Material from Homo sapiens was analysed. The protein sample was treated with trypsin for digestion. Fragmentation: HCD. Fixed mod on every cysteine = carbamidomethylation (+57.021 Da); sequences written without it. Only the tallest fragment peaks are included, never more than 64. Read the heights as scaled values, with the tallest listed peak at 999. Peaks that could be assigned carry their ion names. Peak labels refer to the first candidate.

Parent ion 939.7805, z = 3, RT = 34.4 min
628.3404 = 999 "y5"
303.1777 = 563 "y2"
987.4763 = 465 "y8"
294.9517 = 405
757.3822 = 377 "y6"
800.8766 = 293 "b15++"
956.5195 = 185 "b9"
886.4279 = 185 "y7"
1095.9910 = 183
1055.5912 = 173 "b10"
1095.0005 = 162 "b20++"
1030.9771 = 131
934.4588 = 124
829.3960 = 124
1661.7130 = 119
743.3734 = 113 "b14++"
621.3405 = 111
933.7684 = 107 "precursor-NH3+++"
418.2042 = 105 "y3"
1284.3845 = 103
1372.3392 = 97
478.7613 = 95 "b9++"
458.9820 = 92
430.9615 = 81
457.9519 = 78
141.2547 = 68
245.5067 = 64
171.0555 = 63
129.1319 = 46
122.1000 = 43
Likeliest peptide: RKETAGALEVADDEDTQTEEPLDQR as its M+1 isotope
Match probability: 90%
Calculated mass: 2815.3108 Da
Matched intensity: 66%
Protein: Doublecortin domain-containing protein 2B (DCDC2B, A2VCK2)
Taxon: Homo sapiens
Order not fixed by the main ion series: R1-E9, A11-E14, T16-Q17, P21-L22, Q24-R25